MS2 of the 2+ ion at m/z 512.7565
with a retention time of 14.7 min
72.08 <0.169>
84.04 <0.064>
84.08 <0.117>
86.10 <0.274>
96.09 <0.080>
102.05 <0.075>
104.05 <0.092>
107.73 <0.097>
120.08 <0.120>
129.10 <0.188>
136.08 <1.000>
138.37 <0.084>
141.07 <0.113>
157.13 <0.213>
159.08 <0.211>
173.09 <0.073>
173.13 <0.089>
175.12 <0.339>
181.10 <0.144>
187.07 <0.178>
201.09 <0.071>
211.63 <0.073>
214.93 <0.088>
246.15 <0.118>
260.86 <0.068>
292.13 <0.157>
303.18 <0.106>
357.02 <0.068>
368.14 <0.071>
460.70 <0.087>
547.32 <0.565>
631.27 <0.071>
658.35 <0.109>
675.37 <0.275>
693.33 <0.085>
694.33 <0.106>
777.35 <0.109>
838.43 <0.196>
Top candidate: GEYQSTIAR, confident
Intensity explained: 58% | Bond coverage: 5 of 8 | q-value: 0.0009 | From protein: Ribosome maturation protein SDO1/SBDS N-terminal domain-containing protein (ASPBRDRAFT_40953, A0A1L9UNG9) | Location: 90-98 | Taxon: Aspergillus brasiliensis | Measured neutral mass: 1023.498 Da | Order taken from the database: G1-E2, S5-I7
What each peak is: 136.08 is imm Y; 547.32 is y5; 175.12 is y1; 675.37 is y6; 86.10 is imm L/I; 159.08 is a2; 838.43 is y7; 187.07 is b2; 292.13 is int(YQ); 246.15 is y2; 658.35 is y6-NH3; 102.05 is imm E; 84.04 is imm E-H2O

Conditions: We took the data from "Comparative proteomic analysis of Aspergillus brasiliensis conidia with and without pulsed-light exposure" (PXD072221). In terms of species, the sample is from Aspergillus brasiliensis CBS 101740. Sample conditions: strain: CBS 101740; material: conidia; treatment: pulsed light; dose: 1.24 J/cm2. Digest: trypsin. Spectra from Q Exactive HF.